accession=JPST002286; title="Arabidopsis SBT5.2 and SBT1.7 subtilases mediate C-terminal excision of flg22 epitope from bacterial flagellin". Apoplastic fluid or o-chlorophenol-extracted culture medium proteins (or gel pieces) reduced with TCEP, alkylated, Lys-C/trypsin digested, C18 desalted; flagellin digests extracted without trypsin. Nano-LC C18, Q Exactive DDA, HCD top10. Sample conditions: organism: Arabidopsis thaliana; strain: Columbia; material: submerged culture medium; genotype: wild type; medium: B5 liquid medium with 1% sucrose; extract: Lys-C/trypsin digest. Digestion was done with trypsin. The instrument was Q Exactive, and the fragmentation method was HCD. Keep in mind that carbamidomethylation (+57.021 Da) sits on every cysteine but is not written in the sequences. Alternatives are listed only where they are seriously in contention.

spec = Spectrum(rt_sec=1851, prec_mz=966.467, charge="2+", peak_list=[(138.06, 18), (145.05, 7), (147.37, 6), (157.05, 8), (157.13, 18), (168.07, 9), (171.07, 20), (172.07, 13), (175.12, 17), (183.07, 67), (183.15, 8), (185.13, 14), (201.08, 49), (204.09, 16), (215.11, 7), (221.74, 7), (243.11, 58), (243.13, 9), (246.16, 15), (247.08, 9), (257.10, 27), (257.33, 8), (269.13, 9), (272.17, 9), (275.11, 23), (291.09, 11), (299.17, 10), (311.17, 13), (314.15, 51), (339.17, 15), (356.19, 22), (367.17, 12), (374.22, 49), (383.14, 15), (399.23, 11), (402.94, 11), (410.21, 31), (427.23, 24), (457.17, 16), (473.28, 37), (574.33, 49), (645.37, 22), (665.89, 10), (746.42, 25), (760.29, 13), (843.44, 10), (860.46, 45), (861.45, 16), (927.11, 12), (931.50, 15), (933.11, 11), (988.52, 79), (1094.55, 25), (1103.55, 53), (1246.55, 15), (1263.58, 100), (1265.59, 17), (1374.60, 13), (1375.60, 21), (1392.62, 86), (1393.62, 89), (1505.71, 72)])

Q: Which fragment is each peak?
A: y1 +R at 175.12; y2 +A at 246.16; y3 +Q at 374.22; y4 +V at 473.28; y5 +T at 574.33; y6 +A at 645.37; y7 +T at 746.42; y8 +N at 860.46; y9 +A at 931.50; y10 +G at 988.52; y11 +D at 1103.55; y12 +C at 1263.58; y13 +E at 1392.62; y14 +L at 1505.71; b2 +AI at 185.13; b3 +N at 299.17; b4 +G at 356.19; b5 +A at 427.23; y8-NH3 at 843.44; y12-NH3 at 1246.55; y13-H2O at 1374.60; y13-NH3 at 1375.60; b4-NH3 at 339.17; b5-NH3 at 410.21; a2 at 157.13; a5 at 399.23; int NG at 172.07; int NGA at 243.11; y13 isotope at 1393.62

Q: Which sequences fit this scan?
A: AINGALECDGANTATVQAR
Chance of being right: 99%

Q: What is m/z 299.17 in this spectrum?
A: The peak at m/z 299.17 is assigned to b3, which represents the first 3 residues (AIN), charge 1+.

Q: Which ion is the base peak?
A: The peak at m/z 1263.58 belongs to y12, i.e. the last 12 residues (CDGANTATVQAR), charge 1+.